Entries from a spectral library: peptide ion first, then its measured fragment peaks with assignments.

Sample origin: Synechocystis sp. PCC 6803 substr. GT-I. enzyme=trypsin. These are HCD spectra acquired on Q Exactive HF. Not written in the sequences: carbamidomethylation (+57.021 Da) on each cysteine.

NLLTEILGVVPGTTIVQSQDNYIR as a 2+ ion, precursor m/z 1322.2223
```
(228.135 40) b2
(333.189 46)
(341.218 63) b3
(344.182 31) int. LTE
(424.256 32) b4-18
(442.265 24) b4
(457.267 23) int. LLTE
(519.253 28)
(553.299 78) b5-18
(554.288 22) b5-17
(565.308 57) y4
(571.309 69) b5
(648.296 25)
(656.400 24) a6
(666.381 45) b6-18
(667.366 37) b6-17
(684.393 114) b6
(741.414 20)
(779.472 24) b7-18
(780.450 39) b7-17
(797.479 42) b7
(822.471 22)
(834.378 26)
(837.473 66) b8-17
(840.483 42)
(854.499 61) b8
(895.433 31) y7
(908.555 25)
(918.537 21)
(925.577 21) a9
(935.559 33) b9-18
(936.541 58) b9-17
(939.557 20)
(948.415 55)
(953.567 97) b9
(1023.487 31) y8
(1035.621 23)
(1052.637 39) b10
(1061.504 50)
(1122.559 37) y9
(1132.541 35)
(1148.513 21)
(1166.529 19)
(1233.590 35)
(1247.577 22)
(1248.590 29)
(1250.579 32)
(1265.590 22)
(1267.588 19)
(1278.790 18)
(1280.590 25)
(1280.984 19)
(1283.990 22)
(1284.794 23)
(1295.000 20)
(1295.803 34)
(1296.036 19)
(1297.402 20)
(1297.600 45)
(1297.804 37)
(1297.999 41)
(1298.194 19)
(1300.587 26)
(1300.805 44)
(1301.009 54)
(1301.209 49)
(1301.407 38)
(1301.600 35)
(1304.623 39)
(1304.806 26)
(1312.006 21)
(1312.814 24)
(1313.317 45)
(1313.566 34)
(1314.218 22)
(1314.414 66)
(1314.610 57)
(1314.813 53)
(1315.009 66)
(1315.214 42)
(1316.816 20)
(1317.071 24)
(1317.577 68)
(1317.816 97)
(1318.021 100)
(1318.219 81)
(1318.421 45)
(1318.619 96)
(1336.691 28) y11
(1419.657 32)
(1494.753 34) y13
(1547.719 35)
(1573.793 20) y14-18
(1574.785 39) y14-17
(1591.808 999) y14
(1690.878 381) y15
(1789.948 63) y16
(1846.970 281) y17
(1960.055 117) y18
(2073.140 26) y19
```
Match probability: 99%

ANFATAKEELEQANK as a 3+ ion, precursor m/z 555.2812
```
(115.087 19)
(120.081 457) immonium F
(129.102 923) y1-18
(130.086 69) y1-17
(141.066 358)
(145.097 66) int. AT-28
(147.113 153) y1
(152.034 33)
(155.082 22) int. AT-18
(158.093 132) a2
(169.061 537) b2-17
(173.092 69) int. AT
(173.129 185)
(186.087 999) b2
(191.118 127) int. FA-28
(200.139 131) int. AK
(201.124 60)
(204.134 61)
(212.103 30)
(219.113 149) int. FA
(226.119 182)
(234.124 143) int. NF-28
(240.099 26)
(243.145 20) y2-18
(244.129 77) y2-17
(245.091 20)
(261.155 211) y2
(262.119 37) int. NF
(275.595 27)
(284.601 21)
(288.118 31)
(288.134 327)
(297.157 34)
(302.150 58) int. FAT-18
(303.204 28)
(306.144 20)
(311.135 27)
(314.149 63)
(316.129 129) b3-17
(320.161 62) int. FAT
(332.193 181) y3
(333.156 189) b3
(359.171 216)
(371.192 20) int. LEQ
(373.188 23)
(387.166 86) b4-17
(408.190 20)
(412.219 20)
(430.230 64) int. TAKE
(432.246 22)
(442.241 32) y4-18
(443.226 100) y4-17
(460.251 190) y4
(470.272 75)
(488.212 20) b5-17
(502.264 19)
(503.280 22)
(505.275 29)
(536.271 53) y9-17^2
(544.783 262) y9^2
(559.272 31)
(571.287 73) y5-18
(580.301 246) y10^2
(589.294 285) y5
(590.307 141)
(621.820 68) y11-18^2
(622.317 98) y11-17^2
(630.313 29)
(630.825 626) y11^2
(635.818 22)
(657.338 158) y12-18^2
(661.352 64)
(666.344 572) y12^2
(702.377 204) y6
(702.888 29)
(730.871 110) y13-18^2
(739.878 622) y13^2
(743.396 23)
(777.377 32)
(788.384 24) y14-17^2
(788.888 60)
(796.898 87) y14^2
(801.393 22)
(813.410 37) y7-18
(816.388 20) b8-17
(831.420 225) y7
(872.435 25)
(942.453 31) y8-18
(943.443 31) y8-17
(945.440 60) b9-17
(960.462 468) y8
(1000.497 21)
(1019.507 21)
(1071.530 27) y9-17
(1072.538 33) y9-17 isotope
(1088.559 136) y9
(1159.599 75) y10
(1218.604 26)
(1260.642 32) y11
(1261.649 35) y11 isotope
```
Match probability: 99%